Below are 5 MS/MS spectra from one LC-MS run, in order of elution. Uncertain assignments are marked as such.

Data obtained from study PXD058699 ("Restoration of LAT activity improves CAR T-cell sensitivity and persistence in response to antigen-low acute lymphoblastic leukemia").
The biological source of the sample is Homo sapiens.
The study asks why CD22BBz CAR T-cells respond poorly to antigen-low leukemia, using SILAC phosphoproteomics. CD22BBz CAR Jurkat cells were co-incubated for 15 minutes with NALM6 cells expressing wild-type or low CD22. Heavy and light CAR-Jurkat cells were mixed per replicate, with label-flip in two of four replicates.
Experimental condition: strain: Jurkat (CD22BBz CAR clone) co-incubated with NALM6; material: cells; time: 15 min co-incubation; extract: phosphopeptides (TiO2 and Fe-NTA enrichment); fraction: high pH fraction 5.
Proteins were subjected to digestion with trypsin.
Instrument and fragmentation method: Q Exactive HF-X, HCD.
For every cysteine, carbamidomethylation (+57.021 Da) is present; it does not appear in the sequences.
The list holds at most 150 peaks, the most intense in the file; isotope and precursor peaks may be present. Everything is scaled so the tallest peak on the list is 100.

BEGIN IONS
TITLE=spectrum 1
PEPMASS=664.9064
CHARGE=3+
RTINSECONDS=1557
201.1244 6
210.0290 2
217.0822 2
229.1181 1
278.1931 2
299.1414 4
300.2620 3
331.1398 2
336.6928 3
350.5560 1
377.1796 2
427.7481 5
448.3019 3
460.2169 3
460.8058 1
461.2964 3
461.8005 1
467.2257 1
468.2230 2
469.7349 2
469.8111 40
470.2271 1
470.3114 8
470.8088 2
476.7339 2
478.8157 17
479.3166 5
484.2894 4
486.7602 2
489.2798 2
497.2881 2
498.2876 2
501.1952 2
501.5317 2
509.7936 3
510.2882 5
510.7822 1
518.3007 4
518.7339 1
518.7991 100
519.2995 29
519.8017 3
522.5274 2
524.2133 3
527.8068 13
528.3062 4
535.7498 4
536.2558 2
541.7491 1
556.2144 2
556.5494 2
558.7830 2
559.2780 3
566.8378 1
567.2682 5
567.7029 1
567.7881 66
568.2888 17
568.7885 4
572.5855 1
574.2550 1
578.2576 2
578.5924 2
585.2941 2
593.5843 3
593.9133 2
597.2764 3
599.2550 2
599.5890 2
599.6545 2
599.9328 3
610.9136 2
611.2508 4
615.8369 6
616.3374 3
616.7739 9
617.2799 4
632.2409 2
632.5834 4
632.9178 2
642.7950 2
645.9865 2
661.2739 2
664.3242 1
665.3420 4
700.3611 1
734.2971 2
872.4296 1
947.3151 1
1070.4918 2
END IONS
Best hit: DLTHS[+79.9663]DS[+79.9663]ESSLHM[+15.9949]SDR
Match confidence: very low, 25%
Lower-ranked matches: DLTHS[+79.9663]DSESS[+79.9663]LHM[+15.9949]SDR [very low, 20%]; DLTHS[+79.9663]DSES[+79.9663]SLHM[+15.9949]SDR [very low, 15%]; DLTHSDS[+79.9663]ESS[+79.9663]LHM[+15.9949]SDR [very low, 5%]
Localization is not certain.
Marked peaks (best match): 377.1796 (y3), 524.2133 (y4), 661.2739 (y5), 331.1398 (y5(2+)), 229.1181 (b2), 467.2257 (b4), 460.2169 (y4-64), 597.2764 (y5-64), 299.1414 (y5-64(2+)), 947.3151 (b8-98), 201.1244 (a2)

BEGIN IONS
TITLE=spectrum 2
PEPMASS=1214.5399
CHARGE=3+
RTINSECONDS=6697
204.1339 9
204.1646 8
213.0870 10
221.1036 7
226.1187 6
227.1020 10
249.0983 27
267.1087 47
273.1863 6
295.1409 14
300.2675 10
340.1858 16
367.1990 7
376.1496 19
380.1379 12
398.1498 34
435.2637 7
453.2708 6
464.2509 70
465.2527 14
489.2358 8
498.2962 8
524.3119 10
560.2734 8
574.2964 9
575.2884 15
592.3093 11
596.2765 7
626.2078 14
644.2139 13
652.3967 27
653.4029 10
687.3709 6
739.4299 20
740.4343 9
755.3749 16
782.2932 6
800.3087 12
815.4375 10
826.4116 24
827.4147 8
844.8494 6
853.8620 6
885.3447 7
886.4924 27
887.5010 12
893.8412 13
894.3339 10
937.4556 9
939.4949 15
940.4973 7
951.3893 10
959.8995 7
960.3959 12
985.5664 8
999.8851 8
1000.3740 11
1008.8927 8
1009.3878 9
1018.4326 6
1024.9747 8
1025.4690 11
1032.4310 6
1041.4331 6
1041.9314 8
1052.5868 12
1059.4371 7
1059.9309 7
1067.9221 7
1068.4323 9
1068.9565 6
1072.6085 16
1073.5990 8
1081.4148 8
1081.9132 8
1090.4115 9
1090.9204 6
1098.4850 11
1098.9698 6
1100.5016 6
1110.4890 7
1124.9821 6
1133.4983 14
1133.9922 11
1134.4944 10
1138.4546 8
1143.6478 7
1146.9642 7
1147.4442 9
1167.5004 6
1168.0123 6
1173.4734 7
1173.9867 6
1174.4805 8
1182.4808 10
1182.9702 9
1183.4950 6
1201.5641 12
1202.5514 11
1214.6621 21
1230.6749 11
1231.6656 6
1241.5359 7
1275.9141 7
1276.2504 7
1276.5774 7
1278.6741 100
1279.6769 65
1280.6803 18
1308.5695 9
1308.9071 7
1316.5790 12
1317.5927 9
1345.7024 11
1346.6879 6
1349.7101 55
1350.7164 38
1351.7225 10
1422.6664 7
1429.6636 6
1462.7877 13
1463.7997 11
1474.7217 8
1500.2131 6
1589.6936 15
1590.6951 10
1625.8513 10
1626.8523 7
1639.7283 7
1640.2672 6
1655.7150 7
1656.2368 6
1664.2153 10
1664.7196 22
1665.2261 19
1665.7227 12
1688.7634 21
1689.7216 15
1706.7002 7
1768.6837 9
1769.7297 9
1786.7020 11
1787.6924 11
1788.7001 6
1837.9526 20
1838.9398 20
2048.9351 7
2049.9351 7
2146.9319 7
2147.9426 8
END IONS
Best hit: EHMMDGVTTRTFCGT[+79.9663]PDYIAPEIIAYQPYGK
Match confidence: low, 45%
Lower-ranked matches: EHMMDGVT[+79.9663]TRTFCGTPDYIAPEIIAYQPYGK [very low, 20%]; EHMMDGVTTRT[+79.9663]FCGTPDYIAPEIIAYQPYGK [very low, 20%]; EHMMDGVTT[+79.9663]RTFCGTPDYIAPEIIAYQPYGK [very low, 15%]
Localization is not certain.
Marked peaks (best match): 204.1339 (y2), 367.1990 (y3), 464.2509 (y4), 592.3093 (y5), 755.3749 (y6), 826.4116 (y7), 939.4949 (y8), 1052.5868 (y9), 1278.6741 (y11), 1349.7101 (y12), 1462.7877 (y13), 1625.8513 (y14), 1837.9526 (y16), 267.1087 (b2), 398.1498 (b3), 644.2139 (b5), 800.3087 (b7), 1008.8927 (b17(2+)), 1090.4115 (b18(2+)), 1146.9642 (b19(2+)), 1182.4808 (b20(2+)), 1589.6936 (b27(2+)), 575.2884 (y5-17), 249.0983 (b2-18), 380.1379 (b3-18), 626.2078 (b5-18), 782.2932 (b7-18), 1241.5359 (b11-18), 1706.7002 (b15-98), 853.8620 (b15-98(2+)), 893.8412 (b15-18(2+)), 959.8995 (b17-98(2+)), 999.8851 (b17-18(2+)), 1000.3740 (b17-17(2+)), 1041.4331 (b18-98(2+)), 1081.4148 (b18-18(2+)), 1138.4546 (b19-17(2+)), 1133.4983 (b20-98(2+)), 1173.4734 (b20-18(2+)), 213.0870 (internal PD), 226.1187 (internal QP), 227.1020 (internal PE), 340.1858 (internal PEI), 376.1496 (internal PDY), 453.2708 (internal PEII), 489.2358 (internal PDYI), 524.3119 (internal PEIIA), 560.2734 (internal PDYIA), 687.3709 (internal PEIIAY), 465.2527 (y4 iso1), 827.4147 (y7 iso1), 940.4973 (y8 iso1), 960.3959 (b17-98(2+) iso1), 1009.3878 (b17(2+) iso1), 1041.9314 (b18-98(2+) iso1), 1081.9132 (b18-18(2+) iso1), 1090.9204 (b18(2+) iso1), 1133.9922 (b20-98(2+) iso1), 1134.4944 (b20-98(2+) iso2), 1279.6769 (y11 iso1), 1280.6803 (y11 iso2), 1350.7164 (y12 iso1), 1351.7225 (y12 iso2), 1463.7997 (y13 iso1), 1626.8523 (y14 iso1)

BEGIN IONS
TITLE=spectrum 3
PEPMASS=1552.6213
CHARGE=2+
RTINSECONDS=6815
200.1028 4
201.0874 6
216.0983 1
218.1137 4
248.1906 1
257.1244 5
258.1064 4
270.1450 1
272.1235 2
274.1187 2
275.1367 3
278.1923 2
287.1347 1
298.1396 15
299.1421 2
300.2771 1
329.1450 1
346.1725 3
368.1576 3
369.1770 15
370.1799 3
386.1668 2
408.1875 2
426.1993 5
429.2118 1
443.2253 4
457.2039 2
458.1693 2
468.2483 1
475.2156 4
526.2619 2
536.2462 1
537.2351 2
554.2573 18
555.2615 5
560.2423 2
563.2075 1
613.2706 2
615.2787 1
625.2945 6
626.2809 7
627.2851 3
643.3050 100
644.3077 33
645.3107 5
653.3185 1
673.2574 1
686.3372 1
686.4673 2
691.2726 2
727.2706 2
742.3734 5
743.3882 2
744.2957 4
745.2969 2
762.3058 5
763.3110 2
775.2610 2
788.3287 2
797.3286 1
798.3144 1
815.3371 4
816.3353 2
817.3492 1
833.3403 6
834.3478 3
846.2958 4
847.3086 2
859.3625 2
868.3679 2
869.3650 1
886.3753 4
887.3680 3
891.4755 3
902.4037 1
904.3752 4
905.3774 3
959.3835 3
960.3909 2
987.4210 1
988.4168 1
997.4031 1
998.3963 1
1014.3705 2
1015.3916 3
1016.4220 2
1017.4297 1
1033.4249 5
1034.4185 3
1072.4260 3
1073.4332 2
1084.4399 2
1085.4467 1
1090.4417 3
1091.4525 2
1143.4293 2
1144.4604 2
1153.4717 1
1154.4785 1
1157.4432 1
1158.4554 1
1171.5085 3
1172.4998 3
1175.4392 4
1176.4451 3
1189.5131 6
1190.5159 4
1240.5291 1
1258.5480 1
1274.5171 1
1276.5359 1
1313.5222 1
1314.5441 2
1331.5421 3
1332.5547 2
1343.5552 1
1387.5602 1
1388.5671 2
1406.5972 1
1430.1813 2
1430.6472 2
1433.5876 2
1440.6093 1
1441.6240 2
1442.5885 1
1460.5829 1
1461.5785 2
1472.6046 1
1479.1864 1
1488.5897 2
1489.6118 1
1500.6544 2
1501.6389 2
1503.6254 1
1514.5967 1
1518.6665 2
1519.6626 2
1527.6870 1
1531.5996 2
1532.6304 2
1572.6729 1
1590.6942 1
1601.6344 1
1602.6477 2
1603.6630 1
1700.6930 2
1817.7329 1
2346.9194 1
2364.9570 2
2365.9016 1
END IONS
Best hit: SDSWSQAAAEGVSELAES[+79.9663]DSDCVPAEAGQA
Match confidence: low, 60%
Lower-ranked matches: SDSWSQAAAEGVSELAESDS[+79.9663]DCVPAEAGQA [low, 40%]
Localization is not certain.
Marked peaks (best match): 218.1137 (y2), 275.1367 (y3), 346.1725 (y4), 475.2156 (y5), 643.3050 (y7), 742.3734 (y8), 902.4037 (y9), 563.2075 (b5), 691.2726 (b6), 762.3058 (b7), 833.3403 (b8), 904.3752 (b9), 1033.4249 (b10), 1090.4417 (b11), 1189.5131 (b12), 1276.5359 (b13), 1518.6665 (b15), 200.1028 (y2-18), 201.0874 (y2-17), 257.1244 (y3-18), 258.1064 (y3-17), 329.1450 (y4-17), 457.2039 (y5-18), 625.2945 (y7-18), 626.2809 (y7-17), 1488.5897 (y15-98), 458.1693 (b4-18), 673.2574 (b6-18), 744.2957 (b7-18), 815.3371 (b8-18), 886.3753 (b9-18), 1072.4260 (b11-18), 1171.5085 (b12-18), 1388.5671 (b14-17), 1500.6544 (b15-18), 1501.6389 (b15-17), 1572.6729 (b16-17), 1503.6254 (parent-98(2+)), 216.0983 (internal SQ), 272.1235 (internal AAE), 274.1187 (internal SW), 287.1347 (internal SQA), 298.1396 (internal PAE), 369.1770 (internal PAEA), 386.1668 (internal EAGQ), 426.1993 (internal PAEAG), 554.2573 (internal PAEAGQ), 299.1421 (internal PAE iso1), 370.1799 (internal PAEA iso1), 555.2615 (internal PAEAGQ iso1), 627.2851 (y7-17 iso1), 644.3077 (y7 iso1), 645.3107 (y7 iso2), 745.2969 (b7-18 iso1), 763.3110 (b7 iso1), 816.3353 (b8-18 iso1), 834.3478 (b8 iso1), 905.3774 (b9 iso1), 1073.4332 (b11-18 iso1), 1091.4525 (b11 iso1), 1190.5159 (b12 iso1), 1519.6626 (b15 iso1)

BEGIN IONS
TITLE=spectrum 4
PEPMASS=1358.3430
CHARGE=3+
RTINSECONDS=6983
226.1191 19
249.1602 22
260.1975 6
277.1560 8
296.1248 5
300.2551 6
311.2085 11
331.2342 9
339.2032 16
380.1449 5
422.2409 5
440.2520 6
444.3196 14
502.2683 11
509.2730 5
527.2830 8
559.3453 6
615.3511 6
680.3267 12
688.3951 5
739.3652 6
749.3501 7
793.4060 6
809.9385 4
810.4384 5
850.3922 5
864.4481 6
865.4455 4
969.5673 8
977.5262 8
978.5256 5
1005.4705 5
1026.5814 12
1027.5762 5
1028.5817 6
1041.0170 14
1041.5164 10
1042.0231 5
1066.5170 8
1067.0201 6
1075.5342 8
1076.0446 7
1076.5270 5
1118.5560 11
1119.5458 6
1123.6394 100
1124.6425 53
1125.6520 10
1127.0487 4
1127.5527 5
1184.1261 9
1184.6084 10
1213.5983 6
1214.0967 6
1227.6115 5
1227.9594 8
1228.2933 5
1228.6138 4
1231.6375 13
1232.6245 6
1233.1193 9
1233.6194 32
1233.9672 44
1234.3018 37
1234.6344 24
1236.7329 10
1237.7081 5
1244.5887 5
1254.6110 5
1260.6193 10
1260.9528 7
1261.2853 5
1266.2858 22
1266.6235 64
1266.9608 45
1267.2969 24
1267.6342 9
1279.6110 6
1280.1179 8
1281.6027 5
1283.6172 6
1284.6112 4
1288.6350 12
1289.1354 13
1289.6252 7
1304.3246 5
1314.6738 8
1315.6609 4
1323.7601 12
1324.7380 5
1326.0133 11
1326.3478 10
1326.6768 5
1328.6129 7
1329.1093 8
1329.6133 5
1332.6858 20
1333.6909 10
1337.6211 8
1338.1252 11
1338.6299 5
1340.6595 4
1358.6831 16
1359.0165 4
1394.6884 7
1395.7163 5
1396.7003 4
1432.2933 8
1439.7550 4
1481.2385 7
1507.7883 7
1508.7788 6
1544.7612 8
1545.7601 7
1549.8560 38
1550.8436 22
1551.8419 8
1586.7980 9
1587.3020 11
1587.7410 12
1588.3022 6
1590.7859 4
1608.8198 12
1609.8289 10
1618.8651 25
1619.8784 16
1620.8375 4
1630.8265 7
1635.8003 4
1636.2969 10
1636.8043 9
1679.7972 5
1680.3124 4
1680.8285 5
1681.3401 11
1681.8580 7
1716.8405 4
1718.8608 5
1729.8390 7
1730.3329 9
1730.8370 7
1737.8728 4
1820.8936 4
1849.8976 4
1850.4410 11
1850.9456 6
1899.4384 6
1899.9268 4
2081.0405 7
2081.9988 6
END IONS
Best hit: YLPGAITSPDEHILTPDSSFSKS[+79.9663]PESLPGPALEDIAIK
Match confidence: fairly high, 95%
Formula: C180H283N42O63P
Residues whose order the peaks leave open: Y1-L2, G4-A5, T7-S8, P9-H12, P16-D17, S18-K22, P24-E25, P30-L32, I37-K38
Marked peaks: 260.1975 (y2), 331.2342 (y3), 444.3196 (y4), 559.3453 (y5), 688.3951 (y6), 969.5673 (y9), 1026.5814 (y10), 1123.6394 (y11), 1236.7329 (y12), 1323.7601 (y13), 1549.8560 (y15), 1716.8405 (y16), 1127.0487 (y21(2+)), 1283.6172 (y24(2+)), 1396.7003 (y26(2+)), 1635.8003 (y30(2+)), 1729.8390 (y32(2+)), 1850.4410 (y35(2+)), 1266.2858 (y36(3+)), 277.1560 (b2), 502.2683 (b5), 615.3511 (b6), 1281.6027 (b12), 1394.6884 (b13), 1507.7883 (b14), 1608.8198 (b15), 1820.8936 (b17), 1618.8651 (y16-98), 809.9385 (y16-98(2+)), 1118.5560 (y21-17(2+)), 1184.1261 (y23-98(2+)), 1586.7980 (y30-98(2+)), 1590.7859 (b15-18), 1213.5983 (b23-98(2+)), 249.1602 (a2), 226.1191 (internal PGA), 339.2032 (internal LPGA), 440.2520 (internal PGAIT), 527.2830 (internal PGAITS), 810.4384 (y16-98(2+) iso1), 1027.5762 (y10 iso1), 1028.5817 (y10 iso2), 1124.6425 (y11 iso1), 1125.6520 (y11 iso2), 1127.5527 (y21(2+) iso1), 1214.0967 (b23-98(2+) iso1), 1266.6235 (y36(3+) iso1), 1266.9608 (y36(3+) iso2), 1267.2969 (y36(3+) iso3), 1508.7788 (b14 iso1), 1587.3020 (y30-98(2+) iso1), 1609.8289 (b15 iso1), 1619.8784 (y16-98 iso1), 1636.2969 (y30(2+) iso1), 1636.8043 (y30(2+) iso2), 1730.3329 (y32(2+) iso1), 1730.8370 (y32(2+) iso2), 1850.9456 (y35(2+) iso1)

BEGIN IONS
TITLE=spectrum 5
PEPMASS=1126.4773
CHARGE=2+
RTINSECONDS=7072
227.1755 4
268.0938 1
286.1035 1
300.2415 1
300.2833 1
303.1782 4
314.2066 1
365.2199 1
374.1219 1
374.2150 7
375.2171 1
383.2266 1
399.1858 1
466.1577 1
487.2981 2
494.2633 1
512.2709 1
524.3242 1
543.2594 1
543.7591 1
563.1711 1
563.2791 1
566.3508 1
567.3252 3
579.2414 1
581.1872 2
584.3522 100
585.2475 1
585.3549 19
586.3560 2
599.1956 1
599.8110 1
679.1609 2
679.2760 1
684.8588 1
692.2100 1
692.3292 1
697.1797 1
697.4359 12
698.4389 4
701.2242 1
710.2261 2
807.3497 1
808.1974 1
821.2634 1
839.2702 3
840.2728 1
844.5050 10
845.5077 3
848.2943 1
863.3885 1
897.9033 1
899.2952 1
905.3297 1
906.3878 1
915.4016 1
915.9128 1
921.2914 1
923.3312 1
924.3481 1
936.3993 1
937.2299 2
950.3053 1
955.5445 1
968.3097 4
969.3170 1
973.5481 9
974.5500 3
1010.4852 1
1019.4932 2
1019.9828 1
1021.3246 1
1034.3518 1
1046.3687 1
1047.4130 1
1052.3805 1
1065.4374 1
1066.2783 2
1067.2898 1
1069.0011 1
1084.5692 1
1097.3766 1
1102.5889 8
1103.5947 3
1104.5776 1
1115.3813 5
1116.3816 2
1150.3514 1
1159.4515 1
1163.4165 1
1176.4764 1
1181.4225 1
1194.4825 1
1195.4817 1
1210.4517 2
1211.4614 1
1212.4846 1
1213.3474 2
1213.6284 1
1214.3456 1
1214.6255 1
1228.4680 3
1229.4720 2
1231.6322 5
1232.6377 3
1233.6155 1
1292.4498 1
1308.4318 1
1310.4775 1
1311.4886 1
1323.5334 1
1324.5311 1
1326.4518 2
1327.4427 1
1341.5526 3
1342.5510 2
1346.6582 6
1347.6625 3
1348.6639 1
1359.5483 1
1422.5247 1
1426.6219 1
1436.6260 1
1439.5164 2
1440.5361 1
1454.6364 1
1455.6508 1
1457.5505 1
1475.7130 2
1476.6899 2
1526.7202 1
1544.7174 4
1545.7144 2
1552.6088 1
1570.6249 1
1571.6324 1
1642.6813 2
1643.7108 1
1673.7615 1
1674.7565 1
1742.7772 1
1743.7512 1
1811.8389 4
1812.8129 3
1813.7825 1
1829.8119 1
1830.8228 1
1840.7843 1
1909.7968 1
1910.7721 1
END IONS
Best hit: LLS[+79.9663]SES[+79.9663]EDEEEFIPLAQR
Match confidence: low, 60%
Lower-ranked matches: LLSS[+79.9663]ES[+79.9663]EDEEEFIPLAQR [low, 40%]
Localization is not certain.
Marked peaks (best match): 303.1782 (y2), 374.2150 (y3), 487.2981 (y4), 584.3522 (y5), 697.4359 (y6), 844.5050 (y7), 973.5481 (y8), 1102.5889 (y9), 1231.6322 (y10), 1346.6582 (y11), 1475.7130 (y12), 227.1755 (b2), 1021.3246 (b8), 1150.3514 (b9), 567.3252 (y5-17), 955.5445 (y8-18), 1084.5692 (y9-18), 1213.6284 (y10-18), 1544.7174 (y13-98), 1673.7615 (y14-98), 383.2266 (b4-98), 512.2709 (b5-98), 679.2760 (b6-98), 923.3312 (b8-98), 1052.3805 (b9-98), 1181.4225 (b10-98), 1310.4775 (b11-98), 1570.6249 (b13-98), 374.1219 (internal EDE), 375.2171 (y3 iso1), 585.3549 (y5 iso1), 586.3560 (y5 iso2), 698.4389 (y6 iso1), 845.5077 (y7 iso1), 974.5500 (y8 iso1), 1103.5947 (y9 iso1), 1214.6255 (y10-18 iso1), 1232.6377 (y10 iso1), 1311.4886 (b11-98 iso1), 1347.6625 (y11 iso1), 1348.6639 (y11 iso2), 1545.7144 (y13-98 iso1), 1571.6324 (b13-98 iso1), 1674.7565 (y14-98 iso1)